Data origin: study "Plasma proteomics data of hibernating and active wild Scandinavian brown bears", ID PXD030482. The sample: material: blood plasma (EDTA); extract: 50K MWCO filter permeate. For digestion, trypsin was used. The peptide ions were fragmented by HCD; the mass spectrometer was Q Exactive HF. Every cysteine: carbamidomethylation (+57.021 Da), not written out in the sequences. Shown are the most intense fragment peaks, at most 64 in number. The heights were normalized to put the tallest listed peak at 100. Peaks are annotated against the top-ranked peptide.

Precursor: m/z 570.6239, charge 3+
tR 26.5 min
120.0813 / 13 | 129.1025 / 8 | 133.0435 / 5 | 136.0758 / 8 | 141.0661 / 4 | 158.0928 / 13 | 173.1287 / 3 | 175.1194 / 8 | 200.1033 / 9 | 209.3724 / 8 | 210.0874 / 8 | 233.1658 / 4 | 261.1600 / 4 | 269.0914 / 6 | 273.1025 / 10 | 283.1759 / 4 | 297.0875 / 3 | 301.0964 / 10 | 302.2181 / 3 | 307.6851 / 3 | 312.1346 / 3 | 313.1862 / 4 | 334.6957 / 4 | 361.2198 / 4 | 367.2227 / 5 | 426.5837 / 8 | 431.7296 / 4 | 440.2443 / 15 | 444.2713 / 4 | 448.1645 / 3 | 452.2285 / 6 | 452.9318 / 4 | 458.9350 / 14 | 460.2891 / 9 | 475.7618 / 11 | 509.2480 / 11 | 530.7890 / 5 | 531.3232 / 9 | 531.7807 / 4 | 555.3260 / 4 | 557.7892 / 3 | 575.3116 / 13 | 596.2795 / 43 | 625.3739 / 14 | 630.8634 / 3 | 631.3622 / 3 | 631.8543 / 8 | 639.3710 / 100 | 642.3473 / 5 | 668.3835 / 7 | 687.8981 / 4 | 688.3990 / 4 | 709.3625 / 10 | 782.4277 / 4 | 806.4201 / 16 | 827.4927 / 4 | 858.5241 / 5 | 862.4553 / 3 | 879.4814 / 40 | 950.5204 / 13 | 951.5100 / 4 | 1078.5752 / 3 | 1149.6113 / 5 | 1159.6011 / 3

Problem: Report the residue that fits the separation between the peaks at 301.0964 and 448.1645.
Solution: The difference is 147.0681, which corresponds to phenylalanine (F), residue mass 147.0684.

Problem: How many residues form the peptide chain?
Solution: 15 residues in total.

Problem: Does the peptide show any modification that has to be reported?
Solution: Yes - an acetaldehyde adduct on the N-terminus.

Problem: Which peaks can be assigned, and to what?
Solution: 175.1194 = y1, 361.2198 = y3, 460.2891 = y4, 531.3232 = y5, 668.3835 = y6, 334.6957 = y6^2, 782.4277 = y7, 879.4814 = y8, 440.2443 = y8^2, 950.5204 = y9, 475.7618 = y9^2, 1078.5752 = y10, 1149.6113 = y11, 575.3116 = y11^2, 631.8543 = y12^2, 141.0661 = b1, 301.0964 = b2, 448.1645 = b3, 158.0928 = y1-NH3, 862.4553 = y8-NH3, 431.7296 = y8-NH3^2, 530.7890 = y10-H2O^2, 273.1025 = a2, 313.1862 = internal LAQ, 120.0813 = imm(F), 133.0435 = imm(C(cam))

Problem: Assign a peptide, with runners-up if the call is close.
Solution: (+26)-NCFLAQAPNHAVVSR (probable)

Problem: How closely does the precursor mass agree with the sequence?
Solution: The error is +1.8 ppm, given a calculated m/z of 570.6229.

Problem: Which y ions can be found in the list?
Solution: y1, y3, y4, y5, y6, y7, y8, y9, y10, y11 and y12.